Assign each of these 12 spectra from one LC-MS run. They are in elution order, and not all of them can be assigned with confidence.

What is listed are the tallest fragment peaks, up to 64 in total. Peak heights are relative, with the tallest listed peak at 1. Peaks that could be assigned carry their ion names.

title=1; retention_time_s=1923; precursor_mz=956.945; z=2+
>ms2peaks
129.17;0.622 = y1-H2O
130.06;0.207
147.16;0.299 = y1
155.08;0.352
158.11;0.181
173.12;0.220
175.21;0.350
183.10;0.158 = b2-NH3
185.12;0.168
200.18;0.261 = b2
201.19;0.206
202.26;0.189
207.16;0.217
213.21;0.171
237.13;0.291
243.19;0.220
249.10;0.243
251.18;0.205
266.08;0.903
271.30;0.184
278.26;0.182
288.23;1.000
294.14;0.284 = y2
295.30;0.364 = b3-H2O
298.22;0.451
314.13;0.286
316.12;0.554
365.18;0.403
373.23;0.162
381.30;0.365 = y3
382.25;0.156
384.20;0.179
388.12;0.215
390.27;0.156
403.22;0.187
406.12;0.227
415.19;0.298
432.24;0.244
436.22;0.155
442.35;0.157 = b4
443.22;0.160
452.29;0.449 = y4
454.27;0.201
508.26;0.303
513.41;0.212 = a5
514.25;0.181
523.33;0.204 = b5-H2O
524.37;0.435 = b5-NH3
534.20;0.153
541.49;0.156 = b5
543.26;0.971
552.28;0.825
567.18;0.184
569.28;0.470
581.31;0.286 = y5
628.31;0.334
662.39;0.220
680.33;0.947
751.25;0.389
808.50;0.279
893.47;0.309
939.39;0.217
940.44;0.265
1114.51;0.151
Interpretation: KALEVEESNSEDEASFK at M+1, almost certain, 98%
Protein: Protein ENL (MLLT1, Q03111); Measured neutral mass: 1911.875 Da (M+1 peak)

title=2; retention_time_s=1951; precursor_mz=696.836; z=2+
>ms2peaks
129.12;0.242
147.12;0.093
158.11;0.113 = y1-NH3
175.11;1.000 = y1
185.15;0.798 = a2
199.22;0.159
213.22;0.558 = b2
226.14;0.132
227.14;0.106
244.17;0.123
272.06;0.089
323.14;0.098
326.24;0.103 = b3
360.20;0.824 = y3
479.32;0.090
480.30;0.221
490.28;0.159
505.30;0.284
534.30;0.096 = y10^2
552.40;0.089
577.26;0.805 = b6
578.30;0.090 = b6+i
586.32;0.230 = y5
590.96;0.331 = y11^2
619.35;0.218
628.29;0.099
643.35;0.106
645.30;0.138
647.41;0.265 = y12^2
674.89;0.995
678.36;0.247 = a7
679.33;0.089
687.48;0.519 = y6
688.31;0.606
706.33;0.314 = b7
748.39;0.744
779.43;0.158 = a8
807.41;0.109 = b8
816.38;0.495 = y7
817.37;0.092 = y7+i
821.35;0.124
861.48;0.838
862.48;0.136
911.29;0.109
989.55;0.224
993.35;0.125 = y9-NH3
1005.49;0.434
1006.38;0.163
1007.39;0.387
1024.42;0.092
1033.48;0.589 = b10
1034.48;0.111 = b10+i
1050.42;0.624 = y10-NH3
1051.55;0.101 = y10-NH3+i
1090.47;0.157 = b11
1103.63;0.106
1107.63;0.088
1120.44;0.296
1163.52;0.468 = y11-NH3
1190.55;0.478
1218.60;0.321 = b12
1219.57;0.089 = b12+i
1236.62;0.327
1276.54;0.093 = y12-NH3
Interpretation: VLIGGDETPEGQR, carrying a sodium ion in place of a proton (+21.982 Da) at an undetermined site, highly likely, 90%
Protein: UDP-glucose 6-dehydrogenase (UGDH, O60701); Measured neutral mass: 1391.657 Da

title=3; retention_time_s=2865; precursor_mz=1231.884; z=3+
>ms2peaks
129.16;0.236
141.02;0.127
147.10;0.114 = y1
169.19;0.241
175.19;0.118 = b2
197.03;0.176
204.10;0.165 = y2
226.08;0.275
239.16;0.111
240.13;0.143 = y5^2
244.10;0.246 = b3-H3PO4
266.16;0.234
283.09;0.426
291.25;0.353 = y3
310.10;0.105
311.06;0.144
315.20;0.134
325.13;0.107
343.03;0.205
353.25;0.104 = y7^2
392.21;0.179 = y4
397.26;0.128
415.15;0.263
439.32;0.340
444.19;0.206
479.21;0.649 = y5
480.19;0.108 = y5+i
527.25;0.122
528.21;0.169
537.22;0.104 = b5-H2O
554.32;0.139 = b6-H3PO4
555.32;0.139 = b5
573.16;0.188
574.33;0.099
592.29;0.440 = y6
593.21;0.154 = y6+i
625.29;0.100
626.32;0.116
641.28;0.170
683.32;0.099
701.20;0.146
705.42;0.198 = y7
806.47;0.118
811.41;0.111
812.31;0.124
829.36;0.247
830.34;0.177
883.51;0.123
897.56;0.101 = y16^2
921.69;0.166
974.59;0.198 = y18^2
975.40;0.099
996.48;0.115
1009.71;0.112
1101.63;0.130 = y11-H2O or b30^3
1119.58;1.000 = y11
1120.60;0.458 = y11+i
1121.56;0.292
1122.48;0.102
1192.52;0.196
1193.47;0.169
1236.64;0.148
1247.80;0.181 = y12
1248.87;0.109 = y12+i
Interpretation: SSS(ph)VNPVLEETHEGEAPGC(cam)EEQKPTSEILSTSGK, more likely than not, 75%; SS(ph)SVNPVLEETHEGEAPGC(cam)EEQKPTSEILSTSGK, less likely, 10%; S(ph)SSVNPVLEETHEGEAPGC(cam)EEQKPTSEILSTSGK, less likely, 5%
The site of the modification is ambiguous.
Protein: Thiamine transporter 2 (SLC19A3, Q9BZV2); Measured neutral mass: 3692.630 Da

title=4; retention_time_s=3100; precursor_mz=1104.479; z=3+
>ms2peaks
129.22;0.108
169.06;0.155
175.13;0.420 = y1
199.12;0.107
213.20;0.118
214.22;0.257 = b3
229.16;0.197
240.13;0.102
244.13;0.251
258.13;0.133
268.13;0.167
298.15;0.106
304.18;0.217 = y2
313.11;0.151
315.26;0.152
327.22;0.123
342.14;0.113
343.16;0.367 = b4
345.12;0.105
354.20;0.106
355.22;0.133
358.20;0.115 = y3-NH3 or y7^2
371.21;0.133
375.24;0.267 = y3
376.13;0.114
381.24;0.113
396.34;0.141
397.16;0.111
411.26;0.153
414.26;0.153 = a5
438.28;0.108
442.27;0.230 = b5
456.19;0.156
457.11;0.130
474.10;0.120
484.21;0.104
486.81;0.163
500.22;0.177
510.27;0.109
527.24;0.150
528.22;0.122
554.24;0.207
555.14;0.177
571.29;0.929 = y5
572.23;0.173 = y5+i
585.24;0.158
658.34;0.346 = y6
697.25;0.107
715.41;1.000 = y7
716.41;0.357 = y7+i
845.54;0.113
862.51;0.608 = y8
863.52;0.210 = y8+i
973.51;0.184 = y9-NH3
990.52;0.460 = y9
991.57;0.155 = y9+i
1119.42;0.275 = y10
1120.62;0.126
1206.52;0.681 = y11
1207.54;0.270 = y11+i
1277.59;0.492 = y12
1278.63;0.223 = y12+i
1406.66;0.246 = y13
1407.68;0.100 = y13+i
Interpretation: GGVEVLESC(cam)QGSSN(deam)GAQDQEASEQFGSPVAER at M+1, more likely than not, 75%
Measured neutral mass: 3310.415 Da (M+1 peak)

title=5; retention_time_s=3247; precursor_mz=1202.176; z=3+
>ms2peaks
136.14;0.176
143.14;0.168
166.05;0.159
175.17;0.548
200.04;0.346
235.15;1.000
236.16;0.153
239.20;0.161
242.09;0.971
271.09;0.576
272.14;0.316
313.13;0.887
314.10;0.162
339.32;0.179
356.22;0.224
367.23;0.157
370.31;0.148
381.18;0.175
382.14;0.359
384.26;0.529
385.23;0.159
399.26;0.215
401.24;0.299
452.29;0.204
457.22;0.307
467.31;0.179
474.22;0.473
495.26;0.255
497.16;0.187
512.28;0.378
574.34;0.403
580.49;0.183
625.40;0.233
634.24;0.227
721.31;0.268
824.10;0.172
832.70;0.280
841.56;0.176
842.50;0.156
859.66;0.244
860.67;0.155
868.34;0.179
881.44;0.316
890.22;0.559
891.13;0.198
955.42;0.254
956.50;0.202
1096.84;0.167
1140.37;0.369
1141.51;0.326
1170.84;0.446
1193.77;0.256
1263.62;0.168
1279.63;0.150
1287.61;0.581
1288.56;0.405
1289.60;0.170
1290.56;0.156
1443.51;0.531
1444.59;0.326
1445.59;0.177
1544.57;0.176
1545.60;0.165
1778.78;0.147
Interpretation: no peptide assigned
Measured neutral mass: 3603.506 Da

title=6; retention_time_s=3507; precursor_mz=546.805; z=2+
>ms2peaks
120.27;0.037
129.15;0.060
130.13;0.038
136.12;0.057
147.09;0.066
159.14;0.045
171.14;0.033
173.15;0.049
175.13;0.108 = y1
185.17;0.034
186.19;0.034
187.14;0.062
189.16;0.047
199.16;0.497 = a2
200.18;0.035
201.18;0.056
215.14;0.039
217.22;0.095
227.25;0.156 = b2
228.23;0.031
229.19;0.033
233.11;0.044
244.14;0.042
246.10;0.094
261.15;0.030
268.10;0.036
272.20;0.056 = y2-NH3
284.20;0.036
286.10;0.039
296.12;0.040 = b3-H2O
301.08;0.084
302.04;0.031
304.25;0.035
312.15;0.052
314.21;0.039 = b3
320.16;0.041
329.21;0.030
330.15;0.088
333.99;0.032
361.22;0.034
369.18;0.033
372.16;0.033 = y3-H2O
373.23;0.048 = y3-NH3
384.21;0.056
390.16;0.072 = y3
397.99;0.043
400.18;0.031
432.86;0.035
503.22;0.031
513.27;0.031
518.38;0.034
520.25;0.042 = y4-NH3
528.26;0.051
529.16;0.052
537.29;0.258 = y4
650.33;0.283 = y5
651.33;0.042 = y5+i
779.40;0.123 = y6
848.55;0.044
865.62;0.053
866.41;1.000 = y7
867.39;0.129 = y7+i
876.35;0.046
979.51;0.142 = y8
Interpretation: LLSELFTNR, about even, 60%; LISELFTNR, less likely, 35%
These differ only by I and L, which have the same mass.
Measured neutral mass: 1091.595 Da

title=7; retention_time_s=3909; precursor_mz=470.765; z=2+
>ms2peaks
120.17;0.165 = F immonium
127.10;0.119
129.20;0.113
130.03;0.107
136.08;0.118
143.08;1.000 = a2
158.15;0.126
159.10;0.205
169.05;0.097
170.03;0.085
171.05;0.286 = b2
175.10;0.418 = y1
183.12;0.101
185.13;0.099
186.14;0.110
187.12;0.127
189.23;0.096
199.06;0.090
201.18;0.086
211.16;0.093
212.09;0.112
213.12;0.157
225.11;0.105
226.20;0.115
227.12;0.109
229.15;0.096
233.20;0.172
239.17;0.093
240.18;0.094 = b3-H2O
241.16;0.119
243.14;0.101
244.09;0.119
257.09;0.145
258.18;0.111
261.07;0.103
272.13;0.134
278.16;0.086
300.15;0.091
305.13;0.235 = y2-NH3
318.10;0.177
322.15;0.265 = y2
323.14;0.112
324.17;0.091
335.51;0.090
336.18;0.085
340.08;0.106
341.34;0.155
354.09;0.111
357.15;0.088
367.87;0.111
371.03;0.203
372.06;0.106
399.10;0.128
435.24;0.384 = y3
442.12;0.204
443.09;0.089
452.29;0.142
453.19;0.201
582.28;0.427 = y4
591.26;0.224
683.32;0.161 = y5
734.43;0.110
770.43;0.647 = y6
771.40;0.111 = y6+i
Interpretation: GLSTFLFR, almost certain, 99%
Protein: AMP deaminase 3 (AMPD3, Q01432); Measured neutral mass: 939.515 Da

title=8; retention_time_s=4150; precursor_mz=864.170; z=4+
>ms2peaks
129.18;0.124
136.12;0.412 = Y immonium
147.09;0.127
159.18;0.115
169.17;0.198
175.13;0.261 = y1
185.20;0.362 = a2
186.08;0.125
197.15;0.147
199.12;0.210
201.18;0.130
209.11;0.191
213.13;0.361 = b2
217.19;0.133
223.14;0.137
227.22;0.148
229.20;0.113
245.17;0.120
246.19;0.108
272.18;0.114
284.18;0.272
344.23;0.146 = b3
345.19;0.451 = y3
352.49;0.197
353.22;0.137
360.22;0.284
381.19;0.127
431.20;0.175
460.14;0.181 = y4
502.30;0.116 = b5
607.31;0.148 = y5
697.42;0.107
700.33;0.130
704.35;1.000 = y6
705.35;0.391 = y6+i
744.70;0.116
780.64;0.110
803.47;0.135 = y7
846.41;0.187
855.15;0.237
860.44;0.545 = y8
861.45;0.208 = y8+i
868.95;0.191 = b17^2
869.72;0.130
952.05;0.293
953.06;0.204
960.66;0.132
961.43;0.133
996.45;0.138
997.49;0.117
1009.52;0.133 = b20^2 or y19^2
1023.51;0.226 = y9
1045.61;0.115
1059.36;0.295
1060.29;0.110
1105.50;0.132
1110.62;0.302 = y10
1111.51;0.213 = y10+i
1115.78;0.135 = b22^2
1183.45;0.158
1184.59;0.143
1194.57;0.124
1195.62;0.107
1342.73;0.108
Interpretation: VLMASVGAAC(cam)HSDHGDQPSPVLLSYGVPFDVAR at M+1, more likely than not, 75%; VLMASVGAAC(cam)HSDHGDQ(deam)PSPVLLSYGVPFDVAR, less likely, 15%
The 1 Da shift has two readings: isotope or deamidation.
Protein: Selenocysteine lyase (SCLY, Q96I15); Measured neutral mass: 3452.651 Da (M+1 peak)

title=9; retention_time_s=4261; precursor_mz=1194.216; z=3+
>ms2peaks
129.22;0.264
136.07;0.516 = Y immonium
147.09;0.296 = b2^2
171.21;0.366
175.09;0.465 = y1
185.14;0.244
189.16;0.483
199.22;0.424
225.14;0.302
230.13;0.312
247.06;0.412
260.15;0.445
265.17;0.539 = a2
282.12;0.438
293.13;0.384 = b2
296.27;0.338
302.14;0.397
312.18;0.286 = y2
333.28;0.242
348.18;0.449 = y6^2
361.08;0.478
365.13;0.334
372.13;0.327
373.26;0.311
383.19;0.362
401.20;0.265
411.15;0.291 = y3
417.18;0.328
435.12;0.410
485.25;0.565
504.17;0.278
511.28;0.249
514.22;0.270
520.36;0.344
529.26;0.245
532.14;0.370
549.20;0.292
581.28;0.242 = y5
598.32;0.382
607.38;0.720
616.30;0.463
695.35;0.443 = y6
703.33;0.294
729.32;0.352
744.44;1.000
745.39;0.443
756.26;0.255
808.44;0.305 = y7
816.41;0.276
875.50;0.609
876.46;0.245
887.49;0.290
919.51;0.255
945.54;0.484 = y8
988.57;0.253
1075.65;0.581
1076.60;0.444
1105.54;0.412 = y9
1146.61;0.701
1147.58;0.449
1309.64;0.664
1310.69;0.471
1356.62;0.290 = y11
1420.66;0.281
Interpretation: EYYSEADASHC(cam)IQQILESVNHC(cam)HLNGIVHR at M+1, highly likely, 85%
Protein: Calcium/calmodulin-dependent protein kinase type II subunit delta (CAMK2D, Q13557); Measured neutral mass: 3579.626 Da (M+1 peak)

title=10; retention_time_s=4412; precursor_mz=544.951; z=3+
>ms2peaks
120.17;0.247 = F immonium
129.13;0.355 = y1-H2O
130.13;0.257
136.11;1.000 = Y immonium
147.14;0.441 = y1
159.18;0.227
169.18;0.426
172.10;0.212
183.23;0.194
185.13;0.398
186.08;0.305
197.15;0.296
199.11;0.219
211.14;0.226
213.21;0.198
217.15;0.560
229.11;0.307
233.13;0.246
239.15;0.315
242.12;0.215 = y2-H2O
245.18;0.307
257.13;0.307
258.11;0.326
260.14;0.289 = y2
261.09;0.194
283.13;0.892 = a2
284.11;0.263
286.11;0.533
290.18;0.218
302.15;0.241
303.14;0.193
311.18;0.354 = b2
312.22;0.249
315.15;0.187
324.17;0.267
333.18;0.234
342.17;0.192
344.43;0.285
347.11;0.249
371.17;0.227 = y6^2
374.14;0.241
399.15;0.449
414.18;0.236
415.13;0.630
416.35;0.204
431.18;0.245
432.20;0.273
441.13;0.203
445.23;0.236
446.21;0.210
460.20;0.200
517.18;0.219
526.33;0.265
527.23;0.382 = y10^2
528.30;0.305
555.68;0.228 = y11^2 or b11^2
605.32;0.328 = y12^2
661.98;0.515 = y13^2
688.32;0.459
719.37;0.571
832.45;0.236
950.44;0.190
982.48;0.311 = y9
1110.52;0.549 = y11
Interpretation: YFLVGAGAIGC(cam)ELLK with a sodium ion in place of a proton (+21.982 Da); the site is not settled, highly likely, 90%
Protein: Ubiquitin-like modifier-activating enzyme 1 (UBA1, P22314); Measured neutral mass: 1631.831 Da

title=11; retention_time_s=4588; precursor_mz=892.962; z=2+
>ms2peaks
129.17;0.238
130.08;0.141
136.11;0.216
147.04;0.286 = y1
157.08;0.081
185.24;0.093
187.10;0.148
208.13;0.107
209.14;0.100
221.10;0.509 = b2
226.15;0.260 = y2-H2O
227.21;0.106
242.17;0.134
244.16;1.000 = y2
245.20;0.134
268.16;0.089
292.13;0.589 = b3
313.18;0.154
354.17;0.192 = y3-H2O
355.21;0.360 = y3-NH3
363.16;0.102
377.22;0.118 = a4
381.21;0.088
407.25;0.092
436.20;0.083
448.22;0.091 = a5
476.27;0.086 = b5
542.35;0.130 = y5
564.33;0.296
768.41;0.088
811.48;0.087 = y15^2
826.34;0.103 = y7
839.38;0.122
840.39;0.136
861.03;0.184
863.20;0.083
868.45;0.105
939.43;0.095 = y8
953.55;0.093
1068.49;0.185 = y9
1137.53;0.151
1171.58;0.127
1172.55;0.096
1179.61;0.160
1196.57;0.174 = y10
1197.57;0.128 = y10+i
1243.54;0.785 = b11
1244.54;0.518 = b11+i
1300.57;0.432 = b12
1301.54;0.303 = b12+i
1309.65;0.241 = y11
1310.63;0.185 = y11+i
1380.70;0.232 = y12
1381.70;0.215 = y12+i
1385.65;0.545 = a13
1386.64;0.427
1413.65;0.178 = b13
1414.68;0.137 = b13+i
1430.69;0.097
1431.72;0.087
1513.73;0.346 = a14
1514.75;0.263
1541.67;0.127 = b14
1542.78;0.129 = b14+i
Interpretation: YGALALQEIFDGIQPK with a sodium ion in place of a proton (+21.982 Da); the site is not settled, highly likely, 90%
Protein: Exportin-2 (CSE1L, P55060); Measured neutral mass: 1783.909 Da

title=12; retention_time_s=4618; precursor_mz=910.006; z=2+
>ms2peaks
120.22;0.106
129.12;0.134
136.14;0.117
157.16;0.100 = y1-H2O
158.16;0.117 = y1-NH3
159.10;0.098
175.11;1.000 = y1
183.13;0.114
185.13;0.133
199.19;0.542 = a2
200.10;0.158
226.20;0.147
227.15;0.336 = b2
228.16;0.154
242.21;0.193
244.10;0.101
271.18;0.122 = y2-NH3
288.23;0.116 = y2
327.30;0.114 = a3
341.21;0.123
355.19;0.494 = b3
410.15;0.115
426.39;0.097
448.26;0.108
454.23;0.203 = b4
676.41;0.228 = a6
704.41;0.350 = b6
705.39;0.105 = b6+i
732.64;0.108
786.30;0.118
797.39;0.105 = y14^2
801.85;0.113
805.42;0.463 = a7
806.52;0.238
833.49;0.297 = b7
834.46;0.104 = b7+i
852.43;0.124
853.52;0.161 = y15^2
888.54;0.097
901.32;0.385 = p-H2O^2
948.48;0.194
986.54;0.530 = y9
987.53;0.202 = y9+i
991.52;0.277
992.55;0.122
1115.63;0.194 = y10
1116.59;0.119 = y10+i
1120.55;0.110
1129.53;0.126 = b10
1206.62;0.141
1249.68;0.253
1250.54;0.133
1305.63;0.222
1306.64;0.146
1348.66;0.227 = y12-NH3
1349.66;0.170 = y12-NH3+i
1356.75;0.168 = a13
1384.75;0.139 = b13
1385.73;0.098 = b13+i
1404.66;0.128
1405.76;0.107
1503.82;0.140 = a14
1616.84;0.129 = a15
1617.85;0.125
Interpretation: LLQVVEEPQALAAFLR and a sodium ion in place of a proton (+21.982 Da), position not fixed by the fragments, highly likely, 90%
Protein: Glutamate-rich WD repeat-containing protein 1 (GRWD1, Q9BQ67); Measured neutral mass: 1817.997 Da

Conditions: This one is from Homo sapiens. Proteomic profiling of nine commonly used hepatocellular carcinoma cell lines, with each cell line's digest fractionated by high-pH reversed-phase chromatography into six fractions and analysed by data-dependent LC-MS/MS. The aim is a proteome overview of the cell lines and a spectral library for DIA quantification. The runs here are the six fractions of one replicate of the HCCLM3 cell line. Conditions of this sample: run type: fraction series; strain: HCCLM3; material: cultured cells; health: hepatocellular carcinoma; medium: DMEM with 10% fetal bovine serum; extract: whole-cell lysate tryptic peptides, high-pH reversed-phase fractionated; fraction: 1. The peptides come from proteins digested with trypsin. Spectra were recorded on Q Exactive HF using HCD fragmentation. Fragment m/z values are accurate only to about 0.5.